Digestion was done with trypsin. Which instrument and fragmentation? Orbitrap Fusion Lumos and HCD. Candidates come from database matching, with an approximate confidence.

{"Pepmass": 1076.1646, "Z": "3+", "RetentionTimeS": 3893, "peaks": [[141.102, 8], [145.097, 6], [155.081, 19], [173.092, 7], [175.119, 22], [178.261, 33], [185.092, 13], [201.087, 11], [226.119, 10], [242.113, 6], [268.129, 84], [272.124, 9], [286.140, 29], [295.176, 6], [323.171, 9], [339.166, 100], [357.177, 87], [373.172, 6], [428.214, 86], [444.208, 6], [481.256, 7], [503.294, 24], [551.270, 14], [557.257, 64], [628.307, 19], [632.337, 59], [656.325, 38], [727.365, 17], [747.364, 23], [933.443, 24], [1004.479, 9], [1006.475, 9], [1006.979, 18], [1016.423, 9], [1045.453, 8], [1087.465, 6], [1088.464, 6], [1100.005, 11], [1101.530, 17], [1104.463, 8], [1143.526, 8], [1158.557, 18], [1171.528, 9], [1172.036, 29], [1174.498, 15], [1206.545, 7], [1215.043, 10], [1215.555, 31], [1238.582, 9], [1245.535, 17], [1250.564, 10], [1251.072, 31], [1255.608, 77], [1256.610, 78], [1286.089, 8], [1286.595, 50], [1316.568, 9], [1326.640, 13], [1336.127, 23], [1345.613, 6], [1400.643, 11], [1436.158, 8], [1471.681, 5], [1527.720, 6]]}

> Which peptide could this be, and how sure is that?
[Acetyl]-AATAAEVAASGSGEAREEAEAPGPAWDESQLR
Confidence in the match: 0.99
Other possibilities: none

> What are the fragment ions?
m/z 339.17: b4-H2O
m/z 357.18: b4
m/z 428.21: b5
m/z 268.13: b3-H2O
m/z 1256.61: y11 iso1
m/z 1255.61: y11
m/z 557.26: b6
m/z 632.34: y5
m/z 1286.60: b15
m/z 656.33: b7
m/z 1215.56: b14
m/z 286.14: b3
m/z 503.29: y4
m/z 933.44: y7
m/z 747.36: y6
m/z 175.12: y1
m/z 155.08: int. PG
m/z 628.31: y11 2+
m/z 1158.56: y10
m/z 1006.98: y18 2+ iso1
m/z 727.37: b8
m/z 1101.53: y9
m/z 551.27: y9 2+
m/z 185.09: b2
m/z 1326.64: y12
m/z 201.09: int. AE
m/z 1250.56: y24 2+
m/z 1215.04: y23 2+
m/z 226.12: int. APG
m/z 1238.58: y11-NH3
m/z 272.12: int. AAE
m/z 1171.53: y22 2+
m/z 323.17: int. APGP
m/z 1004.48: y8
m/z 1006.48: y18 2+
m/z 1286.09: y25 2+
m/z 1206.55: y23-NH3 2+
m/z 173.09: int. AT
m/z 373.17: int. TAAE
m/z 145.10: int. AT-CO